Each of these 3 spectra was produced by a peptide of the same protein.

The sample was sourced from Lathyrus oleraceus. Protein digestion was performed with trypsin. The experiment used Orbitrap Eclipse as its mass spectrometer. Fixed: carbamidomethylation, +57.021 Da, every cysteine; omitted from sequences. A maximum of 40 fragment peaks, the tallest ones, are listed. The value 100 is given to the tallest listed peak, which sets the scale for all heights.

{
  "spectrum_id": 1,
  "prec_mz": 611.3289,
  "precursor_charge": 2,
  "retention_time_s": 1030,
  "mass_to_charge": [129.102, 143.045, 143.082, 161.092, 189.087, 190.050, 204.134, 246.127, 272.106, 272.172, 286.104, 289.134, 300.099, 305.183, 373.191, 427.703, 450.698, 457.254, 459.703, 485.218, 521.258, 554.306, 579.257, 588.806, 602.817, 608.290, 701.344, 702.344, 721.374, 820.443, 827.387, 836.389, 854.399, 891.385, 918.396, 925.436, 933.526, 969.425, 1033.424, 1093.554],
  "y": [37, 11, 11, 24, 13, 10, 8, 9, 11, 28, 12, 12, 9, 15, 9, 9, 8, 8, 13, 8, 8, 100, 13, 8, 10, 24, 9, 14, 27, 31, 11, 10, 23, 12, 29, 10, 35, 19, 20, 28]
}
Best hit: KCIVISSETGK
Reliability: confident
Other possibilities: nothing close
Marked peaks: 129.102: y1-H2O, 933.526: y9, 820.443: y8, 1093.554: y10, 721.374: y7, 608.290: y6, 305.183: y3, 289.134: b2, 272.106: b2-NH3, 602.817: p-NH3 2+, 373.191: CIV internal, 521.258: y5, 204.134: y2

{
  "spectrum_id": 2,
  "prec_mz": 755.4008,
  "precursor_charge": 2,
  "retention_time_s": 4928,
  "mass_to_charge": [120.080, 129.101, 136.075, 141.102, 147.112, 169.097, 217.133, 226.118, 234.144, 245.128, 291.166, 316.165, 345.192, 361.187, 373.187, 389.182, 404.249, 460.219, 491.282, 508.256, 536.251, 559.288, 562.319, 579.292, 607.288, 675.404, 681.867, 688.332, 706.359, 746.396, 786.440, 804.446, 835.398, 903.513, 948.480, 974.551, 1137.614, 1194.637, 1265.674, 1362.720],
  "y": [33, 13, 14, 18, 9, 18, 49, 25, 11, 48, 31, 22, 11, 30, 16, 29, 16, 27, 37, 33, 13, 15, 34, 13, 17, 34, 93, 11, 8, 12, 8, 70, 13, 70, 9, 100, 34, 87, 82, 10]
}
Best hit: FPAGYAVEIASLGSK
Reliability: confident
Other possibilities: nothing close
Marked peaks: 974.551: y10, 681.867: y14 2+, 1194.637: y12, 1265.674: y13, 804.446: y8, 903.513: y9, 217.133: a2, 245.128: b2, 491.282: y5, 675.404: y7, 562.319: y6, 1137.614: y11, 508.256: a5, 120.080: Imm-F, 291.166: y3, 389.182: PAGY internal, 460.219: PAGYA internal, 226.118: PAG internal, 316.165: b3, 141.102: PA-CO internal, 169.097: PA internal, 607.288: b6, 373.187: b4, 404.249: y4, 559.288: PAGYAV internal, 136.075: Imm-Y, 536.251: b5, 579.292: a6, 835.398: b8, 129.101: y1-H2O, 746.396: p-H2O 2+, 234.144: y2, 345.192: a4, 1362.720: y14, 948.480: b9, 147.112: y1, 706.359: b7, 786.440: y8-H2O

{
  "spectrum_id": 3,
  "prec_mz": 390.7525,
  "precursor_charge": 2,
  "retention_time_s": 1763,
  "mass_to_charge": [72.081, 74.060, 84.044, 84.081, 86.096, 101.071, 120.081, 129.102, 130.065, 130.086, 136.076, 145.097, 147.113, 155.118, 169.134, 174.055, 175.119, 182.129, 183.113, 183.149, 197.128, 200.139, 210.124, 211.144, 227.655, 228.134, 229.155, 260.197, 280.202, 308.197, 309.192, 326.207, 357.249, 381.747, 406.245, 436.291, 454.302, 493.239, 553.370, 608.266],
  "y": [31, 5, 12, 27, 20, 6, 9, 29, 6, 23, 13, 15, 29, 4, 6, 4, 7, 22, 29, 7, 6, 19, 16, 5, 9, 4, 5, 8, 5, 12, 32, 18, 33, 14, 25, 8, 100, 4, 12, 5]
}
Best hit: QVVPPLK
Reliability: confident
Other possibilities: nothing close
Marked peaks: 454.302: y4, 357.249: y3, 309.192: b3-H2O, 72.081: Imm-V, 147.113: y1, 129.102: y1-H2O, 84.081: Imm-K-NH3, 406.245: b4-H2O, 130.086: y1-NH3, 86.096: Imm-L/I, 200.139: a2, 210.124: b2-H2O, 381.747: p-H2O 2+, 553.370: y5, 84.044: Imm-Q-NH3, 308.197: PPL internal, 227.655: y4 2+, 260.197: y2, 436.291: y4-H2O, 183.149: PL-CO internal, 101.071: a1, 197.128: VP internal, 169.134: VP-CO internal, 211.144: PL internal, 228.134: b2

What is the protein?
Photosynthetic NDH subunit of subcomplex B 1 (KIW84_076945, A0A9D4VZ51, Pisum sativum).

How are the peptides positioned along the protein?
FPAGYAVEIASLGSK (105-119), QVVPPLK (283-289), KCIVISSETGK (436-446).

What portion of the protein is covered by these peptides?
33 of 469 residues, which is 7%.